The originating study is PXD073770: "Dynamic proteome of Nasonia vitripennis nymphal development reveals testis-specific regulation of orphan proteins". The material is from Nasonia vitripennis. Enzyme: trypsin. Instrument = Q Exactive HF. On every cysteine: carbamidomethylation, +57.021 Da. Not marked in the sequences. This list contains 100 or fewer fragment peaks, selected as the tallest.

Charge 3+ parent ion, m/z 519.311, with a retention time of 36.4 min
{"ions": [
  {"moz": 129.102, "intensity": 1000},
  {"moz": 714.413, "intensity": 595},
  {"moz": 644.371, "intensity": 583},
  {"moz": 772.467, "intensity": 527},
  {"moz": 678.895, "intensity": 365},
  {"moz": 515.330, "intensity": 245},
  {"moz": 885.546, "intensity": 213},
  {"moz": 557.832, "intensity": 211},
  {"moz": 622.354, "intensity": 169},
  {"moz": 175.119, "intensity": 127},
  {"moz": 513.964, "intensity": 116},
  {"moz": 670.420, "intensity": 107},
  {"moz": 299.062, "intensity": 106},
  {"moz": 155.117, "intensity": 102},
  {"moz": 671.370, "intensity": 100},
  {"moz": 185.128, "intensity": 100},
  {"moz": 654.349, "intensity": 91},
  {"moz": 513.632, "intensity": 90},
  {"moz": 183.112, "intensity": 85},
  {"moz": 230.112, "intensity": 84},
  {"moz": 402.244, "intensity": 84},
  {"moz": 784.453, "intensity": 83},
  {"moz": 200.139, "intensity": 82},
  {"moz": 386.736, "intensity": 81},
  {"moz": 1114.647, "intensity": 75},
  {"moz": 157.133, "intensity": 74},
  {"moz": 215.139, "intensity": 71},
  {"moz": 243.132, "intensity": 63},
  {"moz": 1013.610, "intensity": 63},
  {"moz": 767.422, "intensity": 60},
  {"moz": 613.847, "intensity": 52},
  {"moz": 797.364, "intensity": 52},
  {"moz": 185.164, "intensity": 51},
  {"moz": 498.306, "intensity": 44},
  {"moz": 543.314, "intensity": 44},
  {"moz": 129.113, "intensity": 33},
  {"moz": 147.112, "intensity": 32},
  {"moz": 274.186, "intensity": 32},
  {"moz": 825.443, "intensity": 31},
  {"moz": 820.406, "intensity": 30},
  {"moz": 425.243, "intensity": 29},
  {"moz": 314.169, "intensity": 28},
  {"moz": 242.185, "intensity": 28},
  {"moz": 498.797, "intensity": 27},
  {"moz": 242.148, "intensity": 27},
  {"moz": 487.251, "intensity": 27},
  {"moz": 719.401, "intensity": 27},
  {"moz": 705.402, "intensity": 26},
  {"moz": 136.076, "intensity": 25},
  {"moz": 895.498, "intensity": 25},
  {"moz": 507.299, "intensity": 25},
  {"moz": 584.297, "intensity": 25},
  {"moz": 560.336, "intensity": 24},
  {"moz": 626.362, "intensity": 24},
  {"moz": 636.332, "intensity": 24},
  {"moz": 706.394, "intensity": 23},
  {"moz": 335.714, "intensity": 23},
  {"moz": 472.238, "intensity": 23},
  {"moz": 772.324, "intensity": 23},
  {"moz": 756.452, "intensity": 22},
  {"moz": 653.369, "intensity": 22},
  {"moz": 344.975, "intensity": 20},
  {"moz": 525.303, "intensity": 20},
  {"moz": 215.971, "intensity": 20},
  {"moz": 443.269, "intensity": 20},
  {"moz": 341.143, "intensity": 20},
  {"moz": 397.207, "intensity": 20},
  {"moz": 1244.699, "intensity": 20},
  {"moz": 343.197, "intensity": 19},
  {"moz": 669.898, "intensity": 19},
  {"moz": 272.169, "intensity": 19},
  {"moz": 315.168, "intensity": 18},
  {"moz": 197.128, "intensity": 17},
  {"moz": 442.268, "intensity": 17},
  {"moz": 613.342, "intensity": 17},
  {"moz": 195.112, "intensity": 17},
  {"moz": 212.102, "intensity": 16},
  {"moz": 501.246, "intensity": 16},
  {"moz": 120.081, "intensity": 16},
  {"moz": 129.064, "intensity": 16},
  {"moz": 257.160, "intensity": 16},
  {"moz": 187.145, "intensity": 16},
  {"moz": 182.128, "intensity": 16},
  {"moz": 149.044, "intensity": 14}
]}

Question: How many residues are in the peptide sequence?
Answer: It has 13 residues.

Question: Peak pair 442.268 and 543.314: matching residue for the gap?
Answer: It works out to 101.046, which fits threonine (T) (residue mass 101.048).

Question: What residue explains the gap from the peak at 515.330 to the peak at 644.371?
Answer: Observed 129.041, residue mass 129.043, matched to glutamate (E).

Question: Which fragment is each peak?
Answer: 129.113 (imm R); 157.133 (int(AL-CO)); 175.119 (y1); 182.128 (b2-H2O); 183.112 (b2-NH3); 185.128 (int(AL)); 200.139 (b2); 212.102 (int(TQ-H2O)); 215.139 (int(LE-CO)); 230.112 (int(TQ)); 242.148 (int(QI)); 242.185 (int(IK)); 243.132 (int(LE)); 257.160 (y2-NH3); 274.186 (y2); 314.169 (int(ALE)); 343.197 (int(TQI)); 386.736 (y6++); 402.244 (y3); 425.243 (b4-NH3); 442.268 (b4); 472.238 (int(LETQ)); 498.306 (y4-NH3); 498.797 (y8-NH3++); 513.632 (precursor-NH3+++); 513.964 (precursor-NH3+++ isotope); 515.330 (y4); 525.303 (b5-H2O); 543.314 (b5); 557.832 (y9++); 613.342 (y10-H2O++); 613.847 (y10-NH3++); 622.354 (y10++); 626.362 (y5-H2O); 644.371 (y5); 653.369 (b6-H2O); 654.349 (b6-NH3); 669.898 (y11-H2O++); 671.370 (b6); 678.895 (y11++); 705.402 (y12-H2O++); 714.413 (y12++); 767.422 (b7-NH3); 772.467 (y6); 784.453 (b7); 885.546 (y7); 1013.610 (y8); 1114.647 (y9)

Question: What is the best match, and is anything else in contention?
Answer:
1) KALETQIKELQVR	99%

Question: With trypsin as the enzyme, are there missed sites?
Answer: 2 left uncut: after K1 and K8.